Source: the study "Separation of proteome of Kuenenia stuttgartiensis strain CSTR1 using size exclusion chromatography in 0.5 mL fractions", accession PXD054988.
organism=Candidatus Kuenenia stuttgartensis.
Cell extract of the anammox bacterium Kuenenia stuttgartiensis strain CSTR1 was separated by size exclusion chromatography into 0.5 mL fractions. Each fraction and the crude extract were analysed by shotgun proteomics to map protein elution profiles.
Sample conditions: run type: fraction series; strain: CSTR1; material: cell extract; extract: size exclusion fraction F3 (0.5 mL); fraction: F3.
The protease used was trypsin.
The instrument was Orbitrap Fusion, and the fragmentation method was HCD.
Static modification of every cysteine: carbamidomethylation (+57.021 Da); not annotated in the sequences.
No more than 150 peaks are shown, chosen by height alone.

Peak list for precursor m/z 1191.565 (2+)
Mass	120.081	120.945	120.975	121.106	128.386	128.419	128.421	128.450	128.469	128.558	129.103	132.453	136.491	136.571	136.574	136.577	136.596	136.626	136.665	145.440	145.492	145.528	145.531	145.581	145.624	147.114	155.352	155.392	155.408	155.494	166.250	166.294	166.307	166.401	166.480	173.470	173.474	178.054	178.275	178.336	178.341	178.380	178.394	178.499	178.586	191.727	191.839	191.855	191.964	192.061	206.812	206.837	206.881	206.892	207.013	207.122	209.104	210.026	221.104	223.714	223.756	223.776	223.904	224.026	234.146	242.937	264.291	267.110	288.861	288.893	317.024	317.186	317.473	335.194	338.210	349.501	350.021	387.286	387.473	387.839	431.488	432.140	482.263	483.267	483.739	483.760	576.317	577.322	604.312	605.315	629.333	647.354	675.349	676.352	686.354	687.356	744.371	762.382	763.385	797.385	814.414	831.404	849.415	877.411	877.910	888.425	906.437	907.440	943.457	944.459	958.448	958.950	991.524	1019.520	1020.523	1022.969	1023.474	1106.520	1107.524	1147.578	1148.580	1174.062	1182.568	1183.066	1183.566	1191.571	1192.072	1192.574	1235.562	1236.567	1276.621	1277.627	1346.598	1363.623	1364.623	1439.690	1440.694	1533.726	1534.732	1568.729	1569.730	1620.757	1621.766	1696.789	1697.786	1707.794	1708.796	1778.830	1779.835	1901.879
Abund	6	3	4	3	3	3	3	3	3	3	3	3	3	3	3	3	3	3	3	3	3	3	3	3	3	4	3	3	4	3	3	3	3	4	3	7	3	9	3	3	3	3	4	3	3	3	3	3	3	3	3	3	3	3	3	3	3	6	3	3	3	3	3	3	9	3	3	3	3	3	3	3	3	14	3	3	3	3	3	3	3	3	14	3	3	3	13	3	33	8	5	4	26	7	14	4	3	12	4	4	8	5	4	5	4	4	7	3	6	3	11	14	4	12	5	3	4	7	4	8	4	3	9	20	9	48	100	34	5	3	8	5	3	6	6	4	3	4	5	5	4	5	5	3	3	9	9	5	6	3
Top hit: [Gln->pyro-Glu]-QIIEHASSGIQEYEQGFFTSK - 99%
Modified residues: cyclisation to pyroglutamate on the N-terminus | Monoisotopic mass: 2381.1176 Da | Matched intensity: 73% | Backbone bonds with an ion: 18 of 20 | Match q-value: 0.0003 | Order not fixed by the main ion series: Q1-I3
Fragment annotation: p++ M+1 1192.072, p++ 1191.571, p++ M+2 1192.574, b(5) 604.312, b(6) 675.349, p-NH3++ 1183.066, y(6) 686.354, y(3) 335.194, y(4) 482.263, y(17)++ M+1 958.950, a(5) 576.317, b(10) 1019.520, b(7) 762.382, y(17)++ 958.448, y(15) M+1 1708.796, y(15) 1707.794, p-NH3++ M+1 1183.566, p-H2O++ 1182.568, y(2) 234.146, y(7) 814.414, b(5) M+1 605.315, b(12) 1276.621, b(11) 1147.578, y(9) 1106.520, b(6) M+1 676.352, b(9) 906.437, y(11) 1363.623, y(16) M+1 1779.835, y(8) 943.457, y(11) M+1 1364.623, imm(F) 120.081, b(14) 1568.729, b(12) M+1 1277.627, y(13) M+1 1534.732, b(16)++ 877.411, b(8)-H2O 831.404, y(16) 1778.830, y(14) M+1 1621.766, b(10) M+1 1020.523, y(10) 1235.562, y(5) 629.333, y(14) 1620.757, a(6) 647.354, b(16)++ M+1 877.910, b(7) M+1 763.385, b(14) M+1 1569.730, b(8) 849.415, b(13) 1439.690, y(13) 1533.726, b(9)-H2O 888.425, b(11) M+1 1148.580, y(7)-NH3 797.385, a(10) 991.524, y(1) 147.114, y(18)++ M+1 1023.474, y(6) M+1 687.356, y(9) M+1 1107.524, b(13) M+1 1440.694, y(4) M+1 483.267, b(9) M+1 907.440, y(18)++ 1022.969, a(5) M+1 577.322, b(3) 338.210, y(3)-H2O 317.186, y(10) M+1 1236.567, y(8) M+1 944.459, internal HA 209.104, b(15) 1696.789, b(15) M+1 1697.786, y(1)-H2O 129.103, internal EH 267.110, b(7)-H2O 744.371, y(11)-NH3 1346.598